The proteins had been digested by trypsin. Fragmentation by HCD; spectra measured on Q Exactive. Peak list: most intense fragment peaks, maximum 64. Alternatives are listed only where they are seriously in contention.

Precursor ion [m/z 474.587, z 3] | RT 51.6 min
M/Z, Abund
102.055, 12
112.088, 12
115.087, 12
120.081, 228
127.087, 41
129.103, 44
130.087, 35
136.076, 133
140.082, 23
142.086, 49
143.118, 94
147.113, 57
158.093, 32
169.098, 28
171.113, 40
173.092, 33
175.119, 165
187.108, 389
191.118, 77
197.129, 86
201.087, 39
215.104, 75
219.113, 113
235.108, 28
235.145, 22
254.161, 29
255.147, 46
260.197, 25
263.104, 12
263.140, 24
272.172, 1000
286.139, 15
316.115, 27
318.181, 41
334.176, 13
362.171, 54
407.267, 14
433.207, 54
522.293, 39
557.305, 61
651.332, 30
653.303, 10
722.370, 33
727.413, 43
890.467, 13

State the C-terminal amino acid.
That is arginine (R).

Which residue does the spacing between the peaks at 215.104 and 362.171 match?
The spacing of 147.067 matches phenylalanine (F), whose residue mass is 147.068.

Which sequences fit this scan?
{"DVFAVYGIAVDPR": "99%"}

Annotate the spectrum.
* 112.09 = R-NH3 immonium
* 120.08 = F immonium
* 136.08 = Y immonium
* 143.12 = int(AV-CO)
* 158.09 = y1-NH3
* 171.11 = int(AV)
* 175.12 = y1
* 187.11 = a2
* 191.12 = int(FA-CO)
* 215.10 = b2
* 219.11 = int(FA)
* 235.15 = int(VY-CO)
* 254.16 = y2-H2O
* 255.15 = y2-NH3
* 263.14 = int(VY)
* 272.17 = y2
* 286.14 = int(AVD)
* 318.18 = int(VFA)
* 334.18 = a3
* 362.17 = b3
* 433.21 = b4
* 557.31 = y5
* 727.41 = y7
* 890.47 = y8

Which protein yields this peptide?
DNA-directed RNA polymerase I subunit RPA1 (POLR1A, O95602), residues 1627 to 1639.

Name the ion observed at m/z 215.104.
m/z 215.104 is labelled b2, which refers to the first 2 residues (DV), charge 1+.